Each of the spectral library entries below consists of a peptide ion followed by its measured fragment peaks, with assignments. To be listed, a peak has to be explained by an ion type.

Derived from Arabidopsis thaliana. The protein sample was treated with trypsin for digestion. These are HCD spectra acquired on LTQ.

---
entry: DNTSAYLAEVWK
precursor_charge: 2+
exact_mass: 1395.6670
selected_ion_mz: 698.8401
moz: [102.0552,129.1020,136.0755,147.1125,159.0909,202.0815,230.0765,300.1559,313.1137,331.1242,333.1919,432.2600,561.3032,632.3386,745.4232,908.4877,979.5213,1066.5526,1167.6035]
intensity: [241,999,779,406,727,259,946,400,304,310,591,283,236,447,354,557,341,313,369]
assignment: ["E immonium","y1-H2O","Y immonium","y1","W immonium","a2","b2","internal-AEV","b3-H2O","b3","y2","y3","y4","y5","y6","y7","y8","y9","y10"]
Certainty: confident